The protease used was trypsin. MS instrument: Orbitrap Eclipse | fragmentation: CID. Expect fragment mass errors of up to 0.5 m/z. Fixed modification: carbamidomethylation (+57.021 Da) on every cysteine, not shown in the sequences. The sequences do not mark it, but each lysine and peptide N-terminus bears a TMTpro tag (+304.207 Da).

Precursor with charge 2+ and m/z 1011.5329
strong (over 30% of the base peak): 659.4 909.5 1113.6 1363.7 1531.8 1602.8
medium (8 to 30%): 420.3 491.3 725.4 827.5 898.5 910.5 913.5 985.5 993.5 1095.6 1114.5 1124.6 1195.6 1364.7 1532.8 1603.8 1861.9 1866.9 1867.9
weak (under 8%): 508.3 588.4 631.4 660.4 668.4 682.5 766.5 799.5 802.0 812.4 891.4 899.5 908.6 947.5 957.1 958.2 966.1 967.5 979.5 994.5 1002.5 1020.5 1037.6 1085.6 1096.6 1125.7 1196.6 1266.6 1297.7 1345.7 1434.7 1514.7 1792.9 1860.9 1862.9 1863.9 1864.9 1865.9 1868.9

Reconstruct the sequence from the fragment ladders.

Taking the precursor at m/z 1011.5329 with its charge of 2+, we get a neutral mass of 2021.051 Da.

y series, C-terminal end first, starting from the mass of water plus a proton (19.018):
y2 508.3: +489.3 = tentatively G + K(+304.21), order unknown
y3 668.4: +160.1 = C(+57.02)
y4 725.4: +57.0 = G
y5 812.4: +87.0 = S
y6 909.5: +97.1 = P
y7 1037.6: +128.1 = Q
y8 1124.6: +87.0 = S
y9 1195.6: +71.0 = A
y10 1266.6: +71.0 = A
y11 1363.7: +97.1 = P
y12 1434.7: +71.0 = A
y13 1531.8: +97.1 = P
y14 1602.8: +71.0 = A
Delta (MH+ - last y): 419.3 = D with the terminal +304.21

From a start of one proton (1.007), the b ions read from the N-terminal end:
b1 420.3: +419.3 = D with the terminal +304.21
b2 491.3: +71.0 = A
b3 588.4: +97.1 = P
b4 659.4: +71.0 = A
b6 827.5: +168.1 = tentatively A + P, order unknown
b7 898.5: +71.0 = A
b8 985.5: +87.0 = S
b9 1113.6: +128.1 = Q
b11 1297.7: +184.1 = tentatively A + L/I, or P + S, order unknown

From these steps alone: DAPAPAASQPSGC[489.3 Da].

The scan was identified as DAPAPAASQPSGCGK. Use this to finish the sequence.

489.3 Da is GK(tmtpro), whose residues add up to 489.324.
Calculated mass 2021.050 Da; observed 2021.051 Da.

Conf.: 0.99
Peaks accounted for:
* 508.3 = y2
* 668.4 = y3
* 725.4 = y4
* 812.4 = y5
* 909.5 = y6
* 1037.6 = y7
* 1124.6 = y8
* 1195.6 = y9
* 1266.6 = y10
* 1363.7 = y11
* 682.5 = y11 2+
* 1434.7 = y12
* 1531.8 = y13
* 766.5 = y13 2+
* 1602.8 = y14
* 802.0 = y14 2+
* 420.3 = b1
* 491.3 = b2
* 588.4 = b3
* 659.4 = b4
* 827.5 = b6
* 898.5 = b7
* 985.5 = b8
* 1113.6 = b9
* 1297.7 = b11
* 891.4 = y6-H2O
* 1020.5 = y7-NH3
* 1345.7 = y11-H2O
* 967.5 = b8-H2O
* 1095.6 = b9-H2O
* 631.4 = a4
* 799.5 = a6
* 1085.6 = a9
* 1002.5 = p-H2O 2+
* 660.4 = b4 iso1
* 899.5 = b7 iso1
* 910.5 = y6 iso1
* 1114.5 = b9 iso1
* 1125.7 = y8 iso1
* 1196.6 = y9 iso1
* 1364.7 = y11 iso1
* 1532.8 = y13 iso1
* 1603.8 = y14 iso1